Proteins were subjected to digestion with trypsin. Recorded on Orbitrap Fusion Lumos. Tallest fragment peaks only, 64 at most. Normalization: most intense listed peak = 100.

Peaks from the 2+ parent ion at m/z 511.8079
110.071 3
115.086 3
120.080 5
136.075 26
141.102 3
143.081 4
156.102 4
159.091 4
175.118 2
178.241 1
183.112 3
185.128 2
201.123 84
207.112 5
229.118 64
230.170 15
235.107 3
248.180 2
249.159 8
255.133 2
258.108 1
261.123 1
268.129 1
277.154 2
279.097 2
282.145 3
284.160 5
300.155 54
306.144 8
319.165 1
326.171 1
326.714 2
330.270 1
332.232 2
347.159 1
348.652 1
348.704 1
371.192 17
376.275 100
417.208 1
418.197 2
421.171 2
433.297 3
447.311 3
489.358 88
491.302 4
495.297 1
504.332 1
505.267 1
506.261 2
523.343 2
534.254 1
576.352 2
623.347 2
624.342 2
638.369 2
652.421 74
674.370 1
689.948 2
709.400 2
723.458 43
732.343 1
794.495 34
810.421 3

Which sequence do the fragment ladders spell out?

Precursor m/z = 511.8079, charge = 2+, neutral mass = 1021.601 Da.

y-ion ladder, read starting at the C-terminus, from H2O plus a proton (19.018):
y1 376.275: +357.257 = K(+229.16)
y2 489.358: +113.083 = L/I
y3 652.421: +163.063 = Y
y4 723.458: +71.037 = A
y5 794.495: +71.037 = A
Subtract the last y ion from the whole peptide (MH+): 228.11 = maybe D + L/I, or E + V; order not shown

Reading the b ions from the N-terminus, with a proton (1.007) as the start:
b2 229.118: +228.111 = maybe D + L/I, or E + V, or M + P; order not shown
b3 300.155: +71.037 = A
b4 371.192: +71.037 = A
b5 534.254: +163.062 = Y
Delta mass, final b ion to full peptide (MH+ minus water): 470.34 = maybe K(+229.16) + L/I; order not shown

Reading, N- to C-terminus: [gap 228.111]AAYLK[TMT6plex] (unresolved stretches are given as masses). L stands for leucine or isoleucine, which have the same mass.

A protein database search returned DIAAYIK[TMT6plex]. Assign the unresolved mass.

228.111 Da is DI, whose residues add up to 228.111.
Its calculated mass is 1021.601 Da, and the precursor gives 1021.601.

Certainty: very likely, 95%
What each peak is:
376.28	y1
489.36	y2
652.42	y3
723.46	y4
794.50	y5
229.12	b2
300.16	b3
371.19	b4
534.25	b5
282.15	b3-H2O
201.12	a2
506.26	a5
115.09	internal AA-CO
143.08	internal AA
185.13	internal IA
207.11	internal AY-CO
235.11	internal AY
249.16	internal YI-CO
277.15	internal YI
306.14	internal AAY
136.08	imm(Y)
230.17	whole tag